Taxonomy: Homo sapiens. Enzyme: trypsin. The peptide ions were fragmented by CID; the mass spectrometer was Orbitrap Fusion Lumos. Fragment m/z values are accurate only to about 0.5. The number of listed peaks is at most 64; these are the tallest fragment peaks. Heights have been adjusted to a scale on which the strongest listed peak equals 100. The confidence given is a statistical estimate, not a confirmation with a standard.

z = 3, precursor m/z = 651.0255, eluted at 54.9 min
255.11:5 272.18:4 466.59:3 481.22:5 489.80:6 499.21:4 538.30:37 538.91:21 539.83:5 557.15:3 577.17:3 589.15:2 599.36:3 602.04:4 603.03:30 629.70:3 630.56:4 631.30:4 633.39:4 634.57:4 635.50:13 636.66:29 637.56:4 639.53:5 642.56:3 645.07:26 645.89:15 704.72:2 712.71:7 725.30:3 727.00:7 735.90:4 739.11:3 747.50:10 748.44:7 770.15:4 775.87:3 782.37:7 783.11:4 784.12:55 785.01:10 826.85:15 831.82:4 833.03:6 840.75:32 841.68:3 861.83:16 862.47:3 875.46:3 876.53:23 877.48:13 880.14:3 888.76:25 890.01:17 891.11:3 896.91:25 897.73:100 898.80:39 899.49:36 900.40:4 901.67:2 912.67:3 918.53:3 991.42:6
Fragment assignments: {"272.18": "y2", "499.21": "y4", "747.50": "y6", "876.53": "y7", "991.42": "y8", "782.37": "y11 2+", "833.03": "y12 2+", "538.30": "b6 2+", "603.03": "b7 2+", "727.00": "b9 2+", "784.12": "b10 2+", "840.75": "b11 2+", "888.76": "b12 2+", "645.07": "precursor-H2O 3+", "877.48": "y7 iso1"}
Best hit: (+229.16)-GTSQK(+229.16)DETFNLPR
Posterior probability: 99%
Modifications: a TMT 6/10/11-plex tag on the N-terminus and a TMT 6/10/11-plex tag on K5; Molecular formula: C79[13C]8H141N21[15N]2O27; Explained intensity: 38%; Bond coverage: 9 of 12; Protein match: Guanylate-binding protein 1 (GBP1, P32455); Taxon: Homo sapiens; Residues whose order the peaks leave open: S3-K5, T8-F9